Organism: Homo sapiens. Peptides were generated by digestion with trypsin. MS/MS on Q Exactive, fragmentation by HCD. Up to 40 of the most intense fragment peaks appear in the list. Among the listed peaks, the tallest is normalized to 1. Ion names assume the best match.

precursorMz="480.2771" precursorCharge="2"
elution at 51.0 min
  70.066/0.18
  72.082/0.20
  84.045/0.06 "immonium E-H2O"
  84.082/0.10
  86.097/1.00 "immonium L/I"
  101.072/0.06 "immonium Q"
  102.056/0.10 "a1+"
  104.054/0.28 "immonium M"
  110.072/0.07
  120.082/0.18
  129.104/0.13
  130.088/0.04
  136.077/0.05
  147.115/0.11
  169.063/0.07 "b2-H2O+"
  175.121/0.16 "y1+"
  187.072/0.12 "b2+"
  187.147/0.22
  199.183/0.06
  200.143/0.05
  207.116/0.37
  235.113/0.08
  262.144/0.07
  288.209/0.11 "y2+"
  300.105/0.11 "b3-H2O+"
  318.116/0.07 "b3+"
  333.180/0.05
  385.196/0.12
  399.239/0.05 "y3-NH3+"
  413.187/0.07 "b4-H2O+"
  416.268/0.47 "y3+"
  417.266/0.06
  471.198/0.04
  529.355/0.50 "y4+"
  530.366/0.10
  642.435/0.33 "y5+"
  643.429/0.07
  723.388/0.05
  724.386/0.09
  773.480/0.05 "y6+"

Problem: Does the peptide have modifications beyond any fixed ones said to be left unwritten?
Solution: None.

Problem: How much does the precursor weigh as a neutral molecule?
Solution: In daltons, 958.540, from (m/z − 1.00728) × 2.

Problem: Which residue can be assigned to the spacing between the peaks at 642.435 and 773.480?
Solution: The spacing of 131.045 matches methionine (M), whose residue mass is 131.040.

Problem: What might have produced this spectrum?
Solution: EGMLIQLR (prob. 99%)

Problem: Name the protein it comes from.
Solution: PAT complex subunit CCDC47 (CCDC47, Q96A33), residues 216 to 223.

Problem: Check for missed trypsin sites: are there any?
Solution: Zero missed sites.